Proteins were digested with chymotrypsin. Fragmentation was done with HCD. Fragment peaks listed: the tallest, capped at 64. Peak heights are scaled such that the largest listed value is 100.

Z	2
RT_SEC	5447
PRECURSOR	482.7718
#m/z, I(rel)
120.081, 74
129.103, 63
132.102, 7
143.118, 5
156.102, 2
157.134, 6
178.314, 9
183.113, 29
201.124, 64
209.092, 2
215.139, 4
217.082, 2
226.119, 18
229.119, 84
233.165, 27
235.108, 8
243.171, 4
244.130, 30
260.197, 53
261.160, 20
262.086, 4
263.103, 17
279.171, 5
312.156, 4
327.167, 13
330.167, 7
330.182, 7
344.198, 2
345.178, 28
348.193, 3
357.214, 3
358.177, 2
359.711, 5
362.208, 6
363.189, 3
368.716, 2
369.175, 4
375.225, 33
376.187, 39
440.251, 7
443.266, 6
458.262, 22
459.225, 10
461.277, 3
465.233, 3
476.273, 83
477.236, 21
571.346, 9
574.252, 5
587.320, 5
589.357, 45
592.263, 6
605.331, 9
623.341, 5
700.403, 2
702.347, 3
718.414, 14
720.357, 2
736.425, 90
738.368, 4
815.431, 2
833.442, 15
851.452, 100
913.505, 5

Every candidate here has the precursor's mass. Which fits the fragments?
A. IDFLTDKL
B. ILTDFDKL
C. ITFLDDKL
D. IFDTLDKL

It is A, IDFLTDKL.

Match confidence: high
Peak assignments: 120.081 [imm(F)] | 132.102 [y_1] | 201.124 [a_2] | 215.139 [LT internal] | 217.082 [TD internal] | 229.119 [b_2] | 233.165 [FL-CO internal] | 235.108 [DF-CO internal] | 243.171 [y_2-NH3] | 244.130 [DK internal] | 260.197 [y_2] | 261.160 [FL internal] | 263.103 [DF internal] | 312.156 [LTD-H2O internal] | 327.167 [TDK-H2O internal] | 330.167 [LTD internal] | 344.198 [FLT-H2O internal] | 345.178 [TDK internal] | 348.193 [a_3] | 357.214 [y_3-H2O] | 358.177 [b_3-H2O] | 359.711 [y_6-H2O 2+] | 362.208 [FLT internal] | 368.716 [y_6 2+] | 375.225 [y_3] | 376.187 [b_3] | 458.262 [y_4-H2O] | 476.273 [y_4] | 477.236 [DFLT internal] | 571.346 [y_5-H2O] | 589.357 [y_5] | 718.414 [y_6-H2O] | 736.425 [y_6] | 815.431 [b_7-H2O] | 833.442 [b_7] | 851.452 [y_7]